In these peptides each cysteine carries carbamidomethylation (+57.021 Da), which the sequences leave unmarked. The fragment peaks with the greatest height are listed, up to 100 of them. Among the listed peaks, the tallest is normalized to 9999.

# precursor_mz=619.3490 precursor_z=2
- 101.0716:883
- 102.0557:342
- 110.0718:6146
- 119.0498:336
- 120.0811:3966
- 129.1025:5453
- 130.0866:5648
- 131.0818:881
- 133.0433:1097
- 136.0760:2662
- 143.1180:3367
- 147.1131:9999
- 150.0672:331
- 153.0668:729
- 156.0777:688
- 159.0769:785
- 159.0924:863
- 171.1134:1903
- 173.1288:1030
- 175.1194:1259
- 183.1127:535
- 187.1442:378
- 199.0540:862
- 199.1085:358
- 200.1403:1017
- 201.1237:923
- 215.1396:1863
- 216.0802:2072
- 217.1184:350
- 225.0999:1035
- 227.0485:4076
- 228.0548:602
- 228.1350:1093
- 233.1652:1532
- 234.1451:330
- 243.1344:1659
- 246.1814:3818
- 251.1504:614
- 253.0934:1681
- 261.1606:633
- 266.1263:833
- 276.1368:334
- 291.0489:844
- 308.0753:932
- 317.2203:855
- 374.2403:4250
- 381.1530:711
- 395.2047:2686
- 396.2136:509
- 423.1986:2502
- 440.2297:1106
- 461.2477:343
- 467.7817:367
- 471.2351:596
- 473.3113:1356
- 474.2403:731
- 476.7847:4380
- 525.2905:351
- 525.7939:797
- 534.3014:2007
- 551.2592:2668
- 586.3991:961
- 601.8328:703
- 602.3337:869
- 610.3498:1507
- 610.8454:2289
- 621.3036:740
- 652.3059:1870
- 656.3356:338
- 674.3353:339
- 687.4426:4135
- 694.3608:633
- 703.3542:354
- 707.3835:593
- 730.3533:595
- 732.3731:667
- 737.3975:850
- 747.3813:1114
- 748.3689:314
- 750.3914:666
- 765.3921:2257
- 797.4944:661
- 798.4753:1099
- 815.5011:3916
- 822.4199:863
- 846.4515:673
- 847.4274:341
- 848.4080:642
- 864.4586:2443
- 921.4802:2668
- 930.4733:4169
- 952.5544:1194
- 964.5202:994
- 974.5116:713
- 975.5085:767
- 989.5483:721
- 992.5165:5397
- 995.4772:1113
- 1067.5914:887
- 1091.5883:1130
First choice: GLDHQTLVGAVK (99%)
Modified residues: none | Molecular formula: C54H92N16O17 | Calculated monoisotopic mass: 1236.6826 Da | Intensity explained: 68% | Backbone bonds with an ion: 10 of 11 | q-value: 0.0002 | Observed mass: 1236.683 Da | Stretches of unproven order: G1-L2
Peak assignments: 147.1131 y1+ | 110.0718 immonium H | 130.0866 y1-NH3+ | 129.1025 y1-H2O+ | 992.5165 b10+ | 476.7847 y9++ | 374.2403 y4+ | 687.4426 y7+ | 815.5011 y8+ | 246.1814 y2+ | 143.1180 a2+ | 395.2047 a4+ | 551.2592 b5+ | 921.4802 b9+ | 423.1986 b4+ | 864.4586 b8+ | 610.8454 prec-NH3++ | 765.3921 b7+ | 534.3014 y10++ | 171.1134 b2+ | 652.3059 b6+ | 215.1396 internal-TL | 253.0934 internal-DH | 610.3498 prec-H2O++ | 473.3113 y5+ | 952.5544 y9+ | 1091.5883 b11+ | 747.3813 b7-H2O+ | 798.4753 y8-NH3+ | 228.1350 internal-VGA | 225.0999 internal-DH-CO | 964.5202 a10+ | 586.3991 y6+ | 1067.5914 y10+ | 101.0716 immonium Q | 317.2203 y3+ | 737.3975 a7+ | 266.1263 internal-HQ | 975.5085 b10-H2O+ isotope | 974.5116 b10-H2O+ | 381.1530 internal-DHQ | 846.4515 b8-H2O+ | 797.4944 y8-H2O+ | 187.1442 internal-TL-CO | 467.7817 y9-H2O++ | 525.2905 y10-H2O++ | 461.2477 b9++ | 847.4274 b8-NH3+ | 748.3689 b7-NH3+

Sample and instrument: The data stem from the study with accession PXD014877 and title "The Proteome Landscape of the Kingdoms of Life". Sample details: organism: Gallus gallus; fraction: high-pH fraction 7. Protease for the digest: trypsin. The fragmentation method was HCD, and the measurements were made on Q Exactive.